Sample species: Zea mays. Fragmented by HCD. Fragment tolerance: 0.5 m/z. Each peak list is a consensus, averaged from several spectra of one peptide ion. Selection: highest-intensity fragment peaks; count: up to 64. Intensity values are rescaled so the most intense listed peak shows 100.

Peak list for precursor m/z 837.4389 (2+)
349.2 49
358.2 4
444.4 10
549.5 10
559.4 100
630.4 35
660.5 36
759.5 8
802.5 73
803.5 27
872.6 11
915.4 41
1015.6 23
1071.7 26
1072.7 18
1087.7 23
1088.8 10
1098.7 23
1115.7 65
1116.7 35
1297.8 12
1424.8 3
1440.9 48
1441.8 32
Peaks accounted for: 349.2 y3, 559.4 y5, 660.5 y6, 759.5 y7, 872.6 y8, 802.5 b7, 915.4 b8, 1115.7 b10, 1440.9 b13, 444.4 y4-H2O, 1098.7 b10-NH3, 549.5 b10-H2O++, 1087.7 a10, 1297.8 a12, 803.5 b7 13C, 1116.7 b10 13C, 1441.8 b13 13C
Possible peptides:
* RLQDSSDIVTPIDSK (probable)
Elemental formula: C70H120N20O27
Share of listed intensity explained: 83%